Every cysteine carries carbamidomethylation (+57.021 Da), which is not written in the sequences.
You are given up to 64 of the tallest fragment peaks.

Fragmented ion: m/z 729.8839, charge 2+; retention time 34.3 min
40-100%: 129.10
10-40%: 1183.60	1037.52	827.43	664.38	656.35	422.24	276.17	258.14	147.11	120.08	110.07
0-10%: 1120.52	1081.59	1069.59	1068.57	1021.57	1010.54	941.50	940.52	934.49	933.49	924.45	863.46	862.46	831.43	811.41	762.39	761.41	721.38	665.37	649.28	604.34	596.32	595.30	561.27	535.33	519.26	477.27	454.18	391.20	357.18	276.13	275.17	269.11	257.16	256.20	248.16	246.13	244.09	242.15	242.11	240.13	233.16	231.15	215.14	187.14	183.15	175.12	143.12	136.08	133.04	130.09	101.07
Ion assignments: 147.11 [y1], 275.17 [y2], 422.24 [y3], 535.33 [y4], 664.38 [y5], 827.43 [y6], 940.52 [y7], 1068.57 [y8], 1183.60 [y9], 656.35 [y10++], 276.17 [b2], 391.20 [b3], 519.26 [b4], 924.45 [b7], 1037.52 [b8], 129.10 [y1-H2O], 130.09 [y1-NH3], 257.16 [y2-H2O], 258.14 [y2-NH3], 721.38 [precursor-NH3++], 357.18 [internal DQI], 101.07 [immonium Q], 120.08 [immonium F], 136.08 [immonium Y]
Likeliest peptide: FKDQIYEIFQK
Reliability: 99%
Modifications: none
Calculated monoisotopic mass: 1457.7555 Da
Error: -1.5 ppm
Intensity explained: 60%
From protein: Eukaryotic initiation factor 4A-II (EIF4A2, Q14240)
Protein positions: 193-203
Organism: Homo sapiens
Order not shown by the fragments: none

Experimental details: The sample was taken from Homo sapiens. Fragmentation method: HCD.